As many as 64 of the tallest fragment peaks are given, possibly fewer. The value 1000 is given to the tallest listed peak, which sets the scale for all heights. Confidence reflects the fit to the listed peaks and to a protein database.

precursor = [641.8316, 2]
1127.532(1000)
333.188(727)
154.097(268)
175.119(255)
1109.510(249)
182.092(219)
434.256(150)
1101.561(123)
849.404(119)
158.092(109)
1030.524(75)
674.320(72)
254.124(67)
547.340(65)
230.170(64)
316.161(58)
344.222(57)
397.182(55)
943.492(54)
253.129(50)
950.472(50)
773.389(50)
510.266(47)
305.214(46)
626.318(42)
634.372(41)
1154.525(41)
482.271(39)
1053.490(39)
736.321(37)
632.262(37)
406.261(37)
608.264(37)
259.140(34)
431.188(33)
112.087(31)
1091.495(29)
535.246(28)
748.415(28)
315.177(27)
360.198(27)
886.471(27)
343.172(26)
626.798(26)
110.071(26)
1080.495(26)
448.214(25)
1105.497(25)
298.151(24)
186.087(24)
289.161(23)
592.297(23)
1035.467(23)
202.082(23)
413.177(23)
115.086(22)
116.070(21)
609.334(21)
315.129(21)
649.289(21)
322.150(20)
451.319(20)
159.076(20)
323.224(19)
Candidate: [TMTpro]-EISNSDGTR, 99%
Modified residues: a TMTpro tag on the N-terminus
Molecular formula: C45[13C]7H88N14[15N]2O21
Monoisotopic mass: 1281.6485 Da
Backbone bonds with an ion: 7 of 8
Species: Mus musculus
Order taken from the database: G7-T8
Identified fragments: y1 at 175.119; y3 at 333.188; y4 at 448.214; y5 at 535.246; y6 at 649.289; y7 at 736.321; y8 at 849.404; b1 at 434.256; b2 at 547.340; b3 at 634.372; b4 at 748.415; b6 at 950.472; y1-NH3 at 158.092; y2-NH3 at 259.140; y3-H2O at 315.177; y3-NH3 at 316.161; y4-NH3 at 431.188; y6-NH3 at 632.262; a1 at 406.261; imm R-NH3 at 112.087; whole tag at 305.214

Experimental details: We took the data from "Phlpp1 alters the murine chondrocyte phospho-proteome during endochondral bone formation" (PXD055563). Species of origin: Mus musculus. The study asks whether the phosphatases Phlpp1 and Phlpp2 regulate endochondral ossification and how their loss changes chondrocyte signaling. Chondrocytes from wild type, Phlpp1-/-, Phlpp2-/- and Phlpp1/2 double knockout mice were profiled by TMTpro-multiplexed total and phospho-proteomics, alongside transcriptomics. The peptides result from digestion with trypsin. The instrument in this experiment was Orbitrap Fusion Lumos.